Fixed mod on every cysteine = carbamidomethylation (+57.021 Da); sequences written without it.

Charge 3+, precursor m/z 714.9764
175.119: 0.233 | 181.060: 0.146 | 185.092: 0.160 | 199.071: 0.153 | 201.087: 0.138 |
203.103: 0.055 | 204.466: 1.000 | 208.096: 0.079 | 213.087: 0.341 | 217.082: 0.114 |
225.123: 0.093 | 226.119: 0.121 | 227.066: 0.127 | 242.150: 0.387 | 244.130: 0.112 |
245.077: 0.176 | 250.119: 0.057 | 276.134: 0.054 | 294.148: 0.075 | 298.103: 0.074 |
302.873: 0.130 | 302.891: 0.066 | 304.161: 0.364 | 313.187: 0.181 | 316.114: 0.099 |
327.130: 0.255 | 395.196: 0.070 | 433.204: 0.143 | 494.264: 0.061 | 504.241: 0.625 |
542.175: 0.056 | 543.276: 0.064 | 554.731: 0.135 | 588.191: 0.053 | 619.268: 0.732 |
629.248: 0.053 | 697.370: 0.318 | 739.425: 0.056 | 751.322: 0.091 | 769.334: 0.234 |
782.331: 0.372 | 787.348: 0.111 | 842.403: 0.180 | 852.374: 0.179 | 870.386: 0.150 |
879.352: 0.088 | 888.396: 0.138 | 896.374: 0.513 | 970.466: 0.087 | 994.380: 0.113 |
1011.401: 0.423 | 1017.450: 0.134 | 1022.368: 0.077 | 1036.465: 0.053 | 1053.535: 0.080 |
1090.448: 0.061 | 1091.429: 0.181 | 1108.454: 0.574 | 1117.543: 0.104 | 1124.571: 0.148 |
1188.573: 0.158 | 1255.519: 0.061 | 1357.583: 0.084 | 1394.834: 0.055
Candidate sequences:
1) EDAEDKVTFPDNYDAEER	99%
PTMs: none | Formula: C90H131N23O38 | Calculated monoisotopic mass: 2141.9025 Da | Precursor mass error: +2.3 ppm | Intensity explained: 61% | From protein: Inactive ADP-ribosyltransferase ARH2 (Adprhl1, Q8BGK2) | Species: Mus musculus | Residues the ladder does not order: E1-D2, E4-V7
Ions assigned: 175.119 -> y1 +R | 304.161 -> y2 +E | 433.204 -> y3 +E | 504.241 -> y4 +A | 619.268 -> y5 +D | 782.331 -> y6 +Y | 896.374 -> y7 +N | 1011.401 -> y8 +D | 1108.454 -> y9 +P | 554.731 -> y9++ | 1255.519 -> y10 +F | 245.077 -> b2 +ED | 316.114 -> b3 +A | 787.348 -> b7 | 888.396 -> b8 +T | 879.352 -> y7-NH3 | 994.380 -> y8-NH3 | 1090.448 -> y9-H2O | 1091.429 -> y9-NH3 | 227.066 -> b2-H2O | 298.103 -> b3-H2O | 542.175 -> b5-H2O | 769.334 -> b7-H2O | 870.386 -> b8-H2O | 1017.450 -> b9-H2O | 217.082 -> a2 | 185.092 -> internal PD-CO | 201.087 -> internal AE | 213.087 -> internal PD | 244.130 -> internal DK | 327.130 -> internal PDN
Further peaks fit a co-eluting peptide: LQAFQGYQVTM(+15.99)K [z=2] - 242.150 -> b2 | 294.148 -> y2 | 313.187 -> b3 | 395.196 -> y3 | 494.264 -> y4 | 842.403 -> y7 | 970.466 -> y8 | 1188.573 -> y10

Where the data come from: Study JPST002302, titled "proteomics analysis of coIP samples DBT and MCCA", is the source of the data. The sample is from Mus musculus. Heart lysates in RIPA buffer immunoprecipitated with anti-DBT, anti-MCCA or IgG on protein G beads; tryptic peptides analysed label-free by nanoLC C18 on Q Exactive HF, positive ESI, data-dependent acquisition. Conditions of this sample: genotype: wild type; treatment: IgG control pull-down. The protease here was trypsin. Which fragmentation method? HCD.